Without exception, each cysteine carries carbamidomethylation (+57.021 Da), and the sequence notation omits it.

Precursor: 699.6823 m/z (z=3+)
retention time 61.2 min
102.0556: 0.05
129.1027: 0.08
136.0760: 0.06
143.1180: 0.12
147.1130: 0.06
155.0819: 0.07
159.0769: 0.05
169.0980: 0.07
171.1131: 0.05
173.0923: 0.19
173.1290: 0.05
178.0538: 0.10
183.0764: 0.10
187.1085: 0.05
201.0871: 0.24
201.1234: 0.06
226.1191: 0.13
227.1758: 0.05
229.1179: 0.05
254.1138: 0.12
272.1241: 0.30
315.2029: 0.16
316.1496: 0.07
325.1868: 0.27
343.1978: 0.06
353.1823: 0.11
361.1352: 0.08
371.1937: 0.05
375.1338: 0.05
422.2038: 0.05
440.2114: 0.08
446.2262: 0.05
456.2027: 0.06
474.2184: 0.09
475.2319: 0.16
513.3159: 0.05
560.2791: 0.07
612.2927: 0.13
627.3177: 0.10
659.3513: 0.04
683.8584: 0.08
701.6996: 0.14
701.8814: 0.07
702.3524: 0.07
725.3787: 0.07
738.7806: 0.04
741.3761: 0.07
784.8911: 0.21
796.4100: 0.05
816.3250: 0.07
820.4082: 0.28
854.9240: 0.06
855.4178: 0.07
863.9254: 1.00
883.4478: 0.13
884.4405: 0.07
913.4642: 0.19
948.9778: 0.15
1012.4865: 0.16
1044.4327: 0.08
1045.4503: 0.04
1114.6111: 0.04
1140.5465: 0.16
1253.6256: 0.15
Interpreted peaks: 147.1130: y1, 315.2029: y3, 475.2319: y4, 612.2927: y5, 725.3787: y6, 796.4100: y7, 883.4478: y8, 1012.4865: y9, 1140.5465: y10, 1253.6256: y11, 627.3177: y11^2+, 683.8584: y12^2+, 741.3761: y13^2+, 784.8911: y14^2+, 820.4082: y15^2+, 863.9254: y16^2+, 913.4642: y17^2+, 948.9778: y18^2+, 201.0871: b2, 272.1241: b3, 371.1937: b4, 129.1027: y1-18, 201.1234: y2-17, 854.9240: y16-18^2+, 855.4178: y16-17^2+, 183.0764: b2-18, 254.1138: b3-18, 353.1823: b4-18, 440.2114: b5-18, 102.0556: a1, 173.0923: a2, 343.1978: a4, 143.1180: internal-AV-28, 159.0769: internal-SA, 169.0980: internal-PA, 171.1131: internal-AV, 187.1085: internal-VS, 227.1758: internal-IL, 229.1179: internal-DI, 316.1496: internal-SDI, 361.1352: internal-SASD
ID: EAAVSASDILQESAIHCPAK
Reliability: 99%
Other contenders: nothing close
Molecular formula: C88H145N25O32S; Calculated mass: 2096.0208 Da; Intensity explained: 76%; Bond coverage: 17 of 19; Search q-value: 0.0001; Measured neutral mass: 2096.025 Da; Residues the ladder does not order: E1-A2, P18-A19

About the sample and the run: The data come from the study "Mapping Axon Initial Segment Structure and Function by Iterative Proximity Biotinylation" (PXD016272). Taxon: Rattus norvegicus. Experimental condition: strain: Sprague-Dawley; material: primary hippocampal neurons; extract: streptavidin pull-down of biotinylated proteins. The proteins had been digested by trypsin. Fragment ions were generated by HCD.